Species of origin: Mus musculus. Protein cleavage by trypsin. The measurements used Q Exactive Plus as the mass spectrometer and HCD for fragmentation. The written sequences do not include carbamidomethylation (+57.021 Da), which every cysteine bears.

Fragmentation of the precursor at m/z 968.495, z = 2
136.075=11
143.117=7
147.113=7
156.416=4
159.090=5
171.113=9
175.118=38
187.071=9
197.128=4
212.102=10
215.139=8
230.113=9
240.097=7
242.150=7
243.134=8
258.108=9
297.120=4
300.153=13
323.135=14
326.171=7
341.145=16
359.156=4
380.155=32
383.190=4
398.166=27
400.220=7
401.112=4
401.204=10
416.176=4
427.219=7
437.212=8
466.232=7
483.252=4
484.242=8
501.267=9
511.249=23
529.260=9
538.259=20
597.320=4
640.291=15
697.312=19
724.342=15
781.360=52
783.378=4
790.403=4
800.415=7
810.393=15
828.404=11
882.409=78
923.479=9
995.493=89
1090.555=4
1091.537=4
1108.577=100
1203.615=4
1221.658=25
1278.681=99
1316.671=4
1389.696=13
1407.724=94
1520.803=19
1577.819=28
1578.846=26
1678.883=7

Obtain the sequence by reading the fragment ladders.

Precursor record: m/z 968.495 | charge 2+ | neutral mass 1934.975 Da.

y series from the C-terminal end, starting value H2O + H+ (19.018):
y1 175.118: +156.100 = R
y3 437.212: +262.094 = maybe D + F, or M + M; order not shown
y4 538.259: +101.047 = T
y5 724.342: +186.083 = W
y6 781.360: +57.018 = G
y7 882.409: +101.049 = T
y8 995.493: +113.084 = L/I
y9 1108.577: +113.084 = L/I
y10 1221.658: +113.081 = L/I
y11 1278.681: +57.023 = G
y12 1407.724: +129.043 = E
y13 1520.803: +113.079 = L/I
y14 1577.819: +57.016 = G
y15 1678.883: +101.064 = T
Gap between the last y ion and the whole peptide (MH+): 257.10 = maybe A + W, or C(+57.02) + P, or E + Q; order not shown

Starting from a proton (1.007), the b series reads from the N-terminus:
b? 187.071: +186.064 = maybe W, or A + D, or E + G; order not shown
b? 258.108: +71.037 = A
b? 359.156: +101.048 = T
b? 416.176: +57.020 = G
b? 529.260: +113.084 = L/I
b? 828.404: +299.144 = maybe L/I + W; order not shown

From these steps alone: {186.064}ATGLEGLLLTGWT{262.094}R. L stands for leucine or isoleucine, which have the same mass.

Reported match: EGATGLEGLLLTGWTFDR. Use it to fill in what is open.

The gap of 186.064 is EG, calculated 186.064.
The gap of 262.094 is FD, calculated 262.095.
Its calculated mass is 1934.974 Da, and the precursor gives 1934.975.

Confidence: almost certain
Assigned peaks:
- 175.118: y1
- 437.212: y3
- 538.259: y4
- 724.342: y5
- 781.360: y6
- 882.409: y7
- 995.493: y8
- 1108.577: y9
- 1221.658: y10
- 1278.681: y11
- 1407.724: y12
- 1520.803: y13
- 1577.819: y14
- 1678.883: y15
- 187.071: b2
- 258.108: b3
- 359.156: b4
- 416.176: b5
- 529.260: b6
- 828.404: b9
- 1090.555: y9-18
- 1091.537: y9-17
- 240.097: b3-18
- 341.145: b4-18
- 398.166: b5-18
- 511.249: b6-18
- 640.291: b7-18
- 697.312: b8-18
- 810.393: b9-18
- 923.479: b10-18
- 230.113: a3
- 501.267: a6
- 800.415: a9
- 143.117: internal GL-28
- 171.113: internal GL
- 197.128: internal LT-18
- 215.139: internal LT
- 243.134: internal LE
- 300.153: internal GLE
- 401.204: internal TGLE
- 159.090: immonium W